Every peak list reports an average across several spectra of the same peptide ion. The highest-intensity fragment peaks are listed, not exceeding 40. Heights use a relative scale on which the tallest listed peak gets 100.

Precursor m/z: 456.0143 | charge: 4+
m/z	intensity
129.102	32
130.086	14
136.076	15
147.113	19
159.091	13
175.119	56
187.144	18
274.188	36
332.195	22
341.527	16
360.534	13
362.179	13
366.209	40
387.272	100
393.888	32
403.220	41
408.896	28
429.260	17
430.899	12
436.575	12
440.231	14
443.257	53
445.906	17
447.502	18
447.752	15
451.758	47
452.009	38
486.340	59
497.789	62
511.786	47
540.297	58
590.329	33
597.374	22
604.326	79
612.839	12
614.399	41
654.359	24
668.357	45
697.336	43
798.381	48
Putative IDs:
1. RVTFRPQHGQQVLVR, probability 0.99
PTMs: none; Elemental formula: C80H133N29O20; Intensity explained: 58%; Cleavages seen: 8 of 14; Protein: Exodeoxyribonuclease 7 large subunit (xseA, P04994); Protein positions: 69-83; Protein's organism: Escherichia coli
Explained peaks: [(175.119, "y1"), (274.188, "y2"), (341.527, "b8 3+"), (360.534, "b9 3+"), (387.272, "y3"), (403.220, "b10 3+"), (443.257, "b7 2+"), (445.906, "b11 3+"), (451.758, "precursor-NH3 4+"), (452.009, "precursor-NH3 4+ isotope"), (486.340, "y4"), (511.786, "b8 2+"), (540.297, "b9 2+"), (597.374, "y5-NH3"), (604.326, "b10 2+"), (614.399, "y5"), (668.357, "b11 2+")]

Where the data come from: The sample comes from Escherichia coli. Dissociation method: HCD.